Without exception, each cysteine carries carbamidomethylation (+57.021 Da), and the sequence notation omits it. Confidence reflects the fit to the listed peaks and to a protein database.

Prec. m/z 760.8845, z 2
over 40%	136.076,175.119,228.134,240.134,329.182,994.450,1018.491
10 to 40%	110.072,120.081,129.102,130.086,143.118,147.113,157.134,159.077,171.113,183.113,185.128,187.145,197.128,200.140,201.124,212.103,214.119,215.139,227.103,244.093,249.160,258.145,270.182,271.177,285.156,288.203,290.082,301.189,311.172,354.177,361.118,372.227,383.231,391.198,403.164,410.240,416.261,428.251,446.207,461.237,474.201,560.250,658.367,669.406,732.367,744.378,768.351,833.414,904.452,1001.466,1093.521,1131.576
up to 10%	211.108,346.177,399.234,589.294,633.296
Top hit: GTVAVVP(+15.99)EYQGDAAK (prob. 40%); or something unlisted (prob. 60%)
Precursor neutral mass: 1519.754 Da
Annotation:
- y9, 994.45
- b3-H2O, 240.13
- b4, 329.18
- Y immonium, 136.08
- y1, 147.11
- y1-H2O, 129.10
- b3, 258.15
- b5-H2O, 410.24
- b4-H2O, 311.17
- b5, 428.25
- y10, 1093.52
- y3-H2O, 271.18
- b2, 159.08
- y1-NH3, 130.09
- y2-NH3, 201.12
- y2-H2O, 200.14
- internal AVVP(+15.99), 383.23
- y5, 461.24
- internal GDA, 244.09
- y14++, 732.37
- a4, 301.19
- internal VAV, 270.18
- y6, 589.29

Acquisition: Species listed for the study: Caenorhabditis elegans and Homo sapiens. Digestion: trypsin. Instrument: Q Exactive HF, HCD.